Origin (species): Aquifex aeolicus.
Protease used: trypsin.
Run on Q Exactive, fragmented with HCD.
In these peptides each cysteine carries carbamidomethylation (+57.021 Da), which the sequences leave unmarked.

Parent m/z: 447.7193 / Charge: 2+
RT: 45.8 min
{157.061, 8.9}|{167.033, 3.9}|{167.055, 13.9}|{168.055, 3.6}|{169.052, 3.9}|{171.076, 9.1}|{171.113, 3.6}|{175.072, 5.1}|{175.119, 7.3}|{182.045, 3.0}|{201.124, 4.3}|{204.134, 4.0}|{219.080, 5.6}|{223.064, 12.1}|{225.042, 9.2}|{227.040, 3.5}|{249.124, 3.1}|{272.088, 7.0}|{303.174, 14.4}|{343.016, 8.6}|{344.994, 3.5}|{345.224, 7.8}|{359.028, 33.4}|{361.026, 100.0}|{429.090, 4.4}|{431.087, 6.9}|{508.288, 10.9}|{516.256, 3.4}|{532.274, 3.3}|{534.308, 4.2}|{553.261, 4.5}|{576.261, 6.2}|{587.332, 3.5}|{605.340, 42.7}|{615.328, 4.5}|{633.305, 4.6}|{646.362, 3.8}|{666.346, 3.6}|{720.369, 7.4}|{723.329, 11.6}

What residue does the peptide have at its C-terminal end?
That is arginine (R).

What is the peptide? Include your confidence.
SSDPYGLR
Estimated confidence: 99%
Could also be: none close

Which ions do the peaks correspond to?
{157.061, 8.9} [b2-H2O]|{167.033, 3.9} [?]|{167.055, 13.9} [?]|{168.055, 3.6} [?]|{169.052, 3.9} [?]|{171.076, 9.1} [?]|{171.113, 3.6} [?]|{175.072, 5.1} [b2]|{175.119, 7.3} [y1]|{182.045, 3.0} [?]|{201.124, 4.3} [?]|{204.134, 4.0} [?]|{219.080, 5.6} [?]|{223.064, 12.1} [?]|{225.042, 9.2} [?]|{227.040, 3.5} [?]|{249.124, 3.1} [?]|{272.088, 7.0} [b3-H2O]|{303.174, 14.4} [y5²⁺]|{343.016, 8.6} [?]|{344.994, 3.5} [?]|{345.224, 7.8} [y3]|{359.028, 33.4} [?]|{361.026, 100.0} [?]|{429.090, 4.4} [?]|{431.087, 6.9} [?]|{508.288, 10.9} [y4]|{516.256, 3.4} [?]|{532.274, 3.3} [?]|{534.308, 4.2} [?]|{553.261, 4.5} [?]|{576.261, 6.2} [?]|{587.332, 3.5} [?]|{605.340, 42.7} [y5]|{615.328, 4.5} [?]|{633.305, 4.6} [?]|{646.362, 3.8} [?]|{666.346, 3.6} [?]|{720.369, 7.4} [y6]|{723.329, 11.6} [?]

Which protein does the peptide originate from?
Glycine--tRNA ligase beta subunit (glyS, O67898), residues 465 to 472.